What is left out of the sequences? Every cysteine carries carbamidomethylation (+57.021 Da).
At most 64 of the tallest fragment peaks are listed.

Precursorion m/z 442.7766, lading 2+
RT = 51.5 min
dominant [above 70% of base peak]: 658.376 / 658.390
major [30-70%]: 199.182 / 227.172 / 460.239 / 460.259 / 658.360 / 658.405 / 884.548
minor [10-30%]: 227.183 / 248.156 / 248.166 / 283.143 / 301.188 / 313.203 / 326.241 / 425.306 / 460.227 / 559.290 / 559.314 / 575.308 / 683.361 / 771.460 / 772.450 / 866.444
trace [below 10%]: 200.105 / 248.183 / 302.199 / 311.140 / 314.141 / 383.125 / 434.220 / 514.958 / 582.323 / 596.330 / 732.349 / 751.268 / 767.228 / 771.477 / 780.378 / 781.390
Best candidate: ILVVPDTK [confident, 99%]
Calculated mass: 883.5379 Da | Mass error: +0.9 ppm | Share of listed intensity explained: 37% | Bond coverage: 5 of 7 | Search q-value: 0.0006 | From protein: Phosphodiesterase-nucleotide pyrophosphatase (D915_001731, A0A4E0S3H1) | Position in protein: 518-525 | Organism: Fasciola hepatica | Measured neutral mass: 883.539 Da | Order not shown by the fragments: P5-D6, T7-K8
Fragment assignments:
ion	m/z
y6	658.376
y4	460.239
b2	227.172
a2	199.182
y5	559.314
y2	248.156
y7	771.460
b3	326.241
b4	425.306

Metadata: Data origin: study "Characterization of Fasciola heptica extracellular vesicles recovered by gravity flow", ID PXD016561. The sample derives from Fasciola hepatica. Recorded for this sample: material: extracellular vesicles from excretory-secretory products; time: adult stage, 5 h culture; extract: gravity flow dialysis isolation. Digestion was done with trypsin.